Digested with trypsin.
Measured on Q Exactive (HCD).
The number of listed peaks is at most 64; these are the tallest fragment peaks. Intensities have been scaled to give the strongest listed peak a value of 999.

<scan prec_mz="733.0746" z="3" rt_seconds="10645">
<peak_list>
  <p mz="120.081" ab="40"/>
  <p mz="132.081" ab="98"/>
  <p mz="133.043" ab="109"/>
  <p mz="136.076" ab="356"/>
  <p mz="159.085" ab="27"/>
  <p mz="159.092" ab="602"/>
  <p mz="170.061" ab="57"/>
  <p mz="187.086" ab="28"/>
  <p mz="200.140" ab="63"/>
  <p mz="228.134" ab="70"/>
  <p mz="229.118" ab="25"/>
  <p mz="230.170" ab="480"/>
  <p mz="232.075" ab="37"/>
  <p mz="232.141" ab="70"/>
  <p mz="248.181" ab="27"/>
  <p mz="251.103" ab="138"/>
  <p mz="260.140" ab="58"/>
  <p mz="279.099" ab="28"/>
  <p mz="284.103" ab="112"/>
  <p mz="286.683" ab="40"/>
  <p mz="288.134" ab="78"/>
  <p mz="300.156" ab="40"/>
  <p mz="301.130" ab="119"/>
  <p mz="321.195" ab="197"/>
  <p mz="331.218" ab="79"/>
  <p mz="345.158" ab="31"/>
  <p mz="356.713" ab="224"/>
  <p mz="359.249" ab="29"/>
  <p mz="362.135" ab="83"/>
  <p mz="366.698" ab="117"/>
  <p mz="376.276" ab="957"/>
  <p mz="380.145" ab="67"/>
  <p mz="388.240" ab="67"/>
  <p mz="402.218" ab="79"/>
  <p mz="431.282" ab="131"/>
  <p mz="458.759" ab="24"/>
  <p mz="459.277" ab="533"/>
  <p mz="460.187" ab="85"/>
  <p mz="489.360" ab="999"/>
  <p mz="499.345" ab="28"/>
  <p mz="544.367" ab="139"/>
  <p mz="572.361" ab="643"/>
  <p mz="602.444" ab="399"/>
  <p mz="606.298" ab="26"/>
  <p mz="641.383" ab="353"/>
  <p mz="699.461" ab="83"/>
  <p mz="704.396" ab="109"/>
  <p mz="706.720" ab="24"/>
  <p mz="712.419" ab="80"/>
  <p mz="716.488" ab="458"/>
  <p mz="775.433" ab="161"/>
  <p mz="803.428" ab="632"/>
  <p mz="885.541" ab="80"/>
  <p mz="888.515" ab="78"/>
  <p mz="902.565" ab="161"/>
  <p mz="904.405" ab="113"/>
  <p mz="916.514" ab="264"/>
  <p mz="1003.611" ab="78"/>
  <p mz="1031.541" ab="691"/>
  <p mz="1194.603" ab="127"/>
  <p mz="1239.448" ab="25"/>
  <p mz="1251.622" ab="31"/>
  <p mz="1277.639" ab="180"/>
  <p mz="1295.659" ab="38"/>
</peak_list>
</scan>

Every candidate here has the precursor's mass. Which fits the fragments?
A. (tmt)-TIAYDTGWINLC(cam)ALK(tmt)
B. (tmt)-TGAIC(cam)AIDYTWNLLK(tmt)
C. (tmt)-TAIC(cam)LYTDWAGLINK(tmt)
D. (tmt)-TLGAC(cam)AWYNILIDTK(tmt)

B.

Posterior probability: 99%
Peak identities: 489.360: y_2, 376.276: y_1, 1031.541: b_8, 572.361: b_4, 803.428: b_6, 159.092: immonium W, 459.277: b_3, 230.170: whole tag, 716.488: y_4, 602.444: y_3, 136.076: immonium Y, 916.514: b_7, 1277.639: b_10-18, 775.433: a_6, 902.565: y_5, 544.367: a_4, 251.103: DY-28 internal, 431.282: a_3, 1194.603: b_9, 301.130: WN internal, 133.043: immonium C(cam), 460.187: C(cam)AID internal, 362.135: DYT-18 internal, 699.461: y_4-17, 885.541: y_5-17, 331.218: b_1, 888.515: a_7, 288.134: TW internal, 1003.611: y_6, 228.134: NL internal, 380.145: DYT internal, 388.240: b_2, 200.140: NL-28 internal, 260.140: TW-28 internal, 300.156: AID internal, 1295.659: b_10, 232.075: C(cam)A internal, 345.158: AIC(cam) internal, 359.249: y_1-17, 279.099: DY internal, 229.118: ID internal